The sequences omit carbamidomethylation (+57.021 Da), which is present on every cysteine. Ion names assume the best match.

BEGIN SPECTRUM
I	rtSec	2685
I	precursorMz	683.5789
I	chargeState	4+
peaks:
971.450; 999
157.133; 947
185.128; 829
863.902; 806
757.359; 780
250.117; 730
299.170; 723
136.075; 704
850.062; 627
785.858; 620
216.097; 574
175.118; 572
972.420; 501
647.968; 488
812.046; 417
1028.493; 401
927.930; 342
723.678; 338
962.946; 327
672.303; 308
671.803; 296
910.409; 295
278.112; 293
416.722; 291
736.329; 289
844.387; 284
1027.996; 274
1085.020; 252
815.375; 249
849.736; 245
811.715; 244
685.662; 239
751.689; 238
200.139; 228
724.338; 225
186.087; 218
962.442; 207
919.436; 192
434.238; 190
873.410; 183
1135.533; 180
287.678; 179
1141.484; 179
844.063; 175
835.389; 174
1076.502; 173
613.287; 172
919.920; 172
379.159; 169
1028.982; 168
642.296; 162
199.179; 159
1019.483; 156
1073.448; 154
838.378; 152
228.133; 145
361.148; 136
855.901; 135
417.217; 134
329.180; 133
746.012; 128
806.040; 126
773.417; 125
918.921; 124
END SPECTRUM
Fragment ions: {"136.075": "immonium Y", "157.133": "a2+", "175.118": "y1+", "185.128": "b2+", "186.087": "internal AN", "200.139": "internal NL-CO", "216.097": "internal TN", "228.133": "internal NL", "250.117": "internal NY-CO", "278.112": "internal NY", "287.678": "y4++", "299.170": "b3+", "329.180": "internal TNL", "361.148": "internal NYT-H2O", "379.159": "internal NYT", "416.722": "y6++", "647.968": "y16+++", "671.803": "y10++", "672.303": "y10++ 13C", "685.662": "y17+++", "723.678": "y18+++", "736.329": "y11++", "757.359": "y19+++", "785.858": "y12++", "811.715": "y20+++", "812.046": "y20+++ 13C", "835.389": "y13++", "849.736": "y21+++", "863.902": "y14++", "873.410": "y22+++", "918.921": "y15-H2O++", "927.930": "y15++", "962.442": "y16-H2O++", "962.946": "y16-NH3++", "971.450": "y16++", "1019.483": "y17-NH3++", "1027.996": "y17++", "1028.493": "y17++ 13C", "1076.502": "y8+", "1085.020": "y18++", "1135.533": "y19++"}
Peptide: LANYTNLSQGVVEHEEDEESRRR
Est. probability: 0.99
PTMs: none
Calculated monoisotopic mass: 2730.2957 Da
Cleavages seen: 17 of 22
From protein: Solute carrier family 12 member 7 (SLC12A7, Q9Y666)
Measured neutral mass: 2730.286 Da
Order not fixed by the main ion series: H14-E15, E16-D17, S20-R22

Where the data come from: The sample is from Homo sapiens. Sample conditions: extract: whole proteome; method: triplex SILAC (light/medium/heavy), basic reversed-phase fractionation, Q Exactive; silac mix: light lenalidomide 1 uM, medium lenalidomide 10 uM, heavy DMSO; fraction: 21. The enzyme used for digestion was trypsin. Fragment ions were generated by HCD.